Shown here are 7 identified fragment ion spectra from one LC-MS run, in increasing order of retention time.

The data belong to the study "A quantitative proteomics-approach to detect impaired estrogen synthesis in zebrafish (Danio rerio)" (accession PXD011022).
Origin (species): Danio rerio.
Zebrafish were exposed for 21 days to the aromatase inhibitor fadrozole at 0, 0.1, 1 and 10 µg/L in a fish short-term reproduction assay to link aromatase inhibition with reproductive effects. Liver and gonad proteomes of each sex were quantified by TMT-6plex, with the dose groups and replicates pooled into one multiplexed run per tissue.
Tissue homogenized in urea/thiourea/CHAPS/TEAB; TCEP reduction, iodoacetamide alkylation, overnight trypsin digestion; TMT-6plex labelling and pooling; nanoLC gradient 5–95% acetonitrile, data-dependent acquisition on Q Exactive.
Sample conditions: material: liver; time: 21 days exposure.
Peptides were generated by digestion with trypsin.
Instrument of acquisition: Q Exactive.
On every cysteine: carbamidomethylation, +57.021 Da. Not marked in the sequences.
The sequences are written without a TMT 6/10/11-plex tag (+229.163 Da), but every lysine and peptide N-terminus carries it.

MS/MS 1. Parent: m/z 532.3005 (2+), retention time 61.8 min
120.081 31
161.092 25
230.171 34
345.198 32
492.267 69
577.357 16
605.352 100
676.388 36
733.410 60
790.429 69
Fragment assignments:
120.081  imm F
161.092  y2+
230.171  whole tag
345.198  b1+
492.267  b2+
577.357  a3+
605.352  b3+
676.388  b4+
733.410  b5+
790.429  b6+
Best hit: DFLAGGIAA [0.99]
Monoisotopic mass: 1062.5913 Da; Share of listed intensity explained: 100%

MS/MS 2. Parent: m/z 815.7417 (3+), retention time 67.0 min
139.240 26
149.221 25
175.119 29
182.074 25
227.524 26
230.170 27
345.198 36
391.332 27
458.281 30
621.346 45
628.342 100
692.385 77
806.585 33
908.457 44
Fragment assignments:
175.119  y1+
230.170  whole tag
345.198  b1+
458.281  b2+
621.346  b3+
628.342  y6+
692.385  b4+
Best hit: DLYANTVLSGGTTMYPGIADR isolated at M+1 [0.85]; else DLYANNVLSGGTTMYPGIGDR isolated at M+2 [0.05]
Different peptides fit this precursor.
Monoisotopic mass: 2443.2256 Da; Share of listed intensity explained: 63%

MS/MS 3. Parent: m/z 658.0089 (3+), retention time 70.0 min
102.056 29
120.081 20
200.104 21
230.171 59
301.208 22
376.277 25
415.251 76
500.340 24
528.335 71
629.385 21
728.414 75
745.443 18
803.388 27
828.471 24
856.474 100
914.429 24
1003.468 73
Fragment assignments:
102.056  imm E
200.104  int AQ
230.171  whole tag
301.208  b1+
415.251  b2+
500.340  a3+
528.335  b3+
728.414  b5+
803.388  y7+
856.474  b6+
914.429  y8-H2O+
1003.468  y9+
Best hit: ANLEAQIAEAEERGEL [0.90]
Monoisotopic mass: 1971.0112 Da; Share of listed intensity explained: 85%

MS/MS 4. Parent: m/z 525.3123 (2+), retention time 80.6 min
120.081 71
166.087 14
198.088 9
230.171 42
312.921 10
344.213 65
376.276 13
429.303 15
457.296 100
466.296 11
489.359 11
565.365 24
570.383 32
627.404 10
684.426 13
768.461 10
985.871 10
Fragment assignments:
120.081  imm F
166.087  y1+
230.171  whole tag
344.213  b1+
429.303  a2+
457.296  b2+
570.383  b3+
627.404  b4+
684.426  b5+
Best hit: NILGGTVF [0.99]
Monoisotopic mass: 1048.6120 Da; Share of listed intensity explained: 79%

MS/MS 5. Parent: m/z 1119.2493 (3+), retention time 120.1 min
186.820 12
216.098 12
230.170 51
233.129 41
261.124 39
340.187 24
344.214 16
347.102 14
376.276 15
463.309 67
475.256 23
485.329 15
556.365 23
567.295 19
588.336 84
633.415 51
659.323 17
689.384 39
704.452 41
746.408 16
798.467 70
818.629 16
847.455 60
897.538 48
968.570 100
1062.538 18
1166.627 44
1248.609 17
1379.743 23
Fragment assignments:
216.098  int SQ
230.170  whole tag
344.214  b1+
347.102  int ADC
376.276  y1+
463.309  y2+
475.256  b2+
588.336  b3+
633.415  y4+
689.384  b4+
704.452  y5+
746.408  b5+
847.455  b6+
1062.538  b8+
1166.627  y9+
1248.609  b10+
1379.743  y12+
Best hit: NMITGTSQADCAVLIVAGGVGEFEAGISK isolated at M+2 [0.99]
Monoisotopic mass: 3352.7413 Da; Share of listed intensity explained: 58%

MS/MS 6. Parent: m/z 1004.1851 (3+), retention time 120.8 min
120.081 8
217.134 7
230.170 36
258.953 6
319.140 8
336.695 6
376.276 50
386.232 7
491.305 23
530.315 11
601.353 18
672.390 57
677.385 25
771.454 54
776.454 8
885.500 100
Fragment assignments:
120.081  imm F
230.170  whole tag
319.140  int FGN
376.276  y1+
491.305  y2+
530.315  b3+
601.353  b4+
672.390  b5+
677.385  y3+
771.454  b6+
776.454  y4+
885.500  b7+
Best hit: VSNAAVNPFFGNILDSTEEVWDK [0.90]
Monoisotopic mass: 3009.5489 Da; Share of listed intensity explained: 94%

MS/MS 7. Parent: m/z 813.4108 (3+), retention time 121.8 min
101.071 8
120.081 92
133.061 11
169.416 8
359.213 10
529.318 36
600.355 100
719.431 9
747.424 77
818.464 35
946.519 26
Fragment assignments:
101.071  imm Q
120.081  imm F
133.061  y1+
359.213  b1+
529.318  b3+
600.355  b4+
719.431  a5+
747.424  b5+
818.464  b6+
946.519  b7+
Best hit: EVAAFAQFGSDLDAATQQLLN [0.90]
Monoisotopic mass: 2437.2328 Da; Share of listed intensity explained: 98%